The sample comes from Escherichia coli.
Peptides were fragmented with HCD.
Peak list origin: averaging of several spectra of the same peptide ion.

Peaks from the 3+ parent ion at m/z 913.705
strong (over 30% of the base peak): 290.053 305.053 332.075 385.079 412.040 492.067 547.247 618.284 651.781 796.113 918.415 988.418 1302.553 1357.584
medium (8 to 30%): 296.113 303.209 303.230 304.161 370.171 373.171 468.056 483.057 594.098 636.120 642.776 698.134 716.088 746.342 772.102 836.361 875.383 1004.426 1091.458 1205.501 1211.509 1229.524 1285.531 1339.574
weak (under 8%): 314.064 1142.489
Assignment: KDEPTQSSDPGS(ph)QPNSEEQAGGEER
Posterior probability: 0.40
Lower-ranked matches: KDEPT(ph)QSSDPGSQPNSEEQAGGEER [0.25]; KDEPTQS(ph)SDPGSQPNSEEQAGGEER [0.20]; KDEPTQSS(ph)DPGSQPNSEEQAGGEER [0.15]
Same sequence; the site is what is uncertain.
Protein match: ATP-dependent Clp protease ATP-binding subunit ClpA (clpA, P0ABH9) | Organism: Escherichia coli
Peaks accounted for (top candidate):
mz,ion
304.161,y2
547.247,y5
618.284,y6
746.342,y7
875.383,y8
1004.426,y9
1091.458,y10
1205.501,y11
1302.553,y12
651.781,y12(2+)
373.171,b3
988.418,b9
1142.489,b11
1285.531,y12-17
642.776,y12-18(2+)
1211.509,b12-98
1339.574,b13-98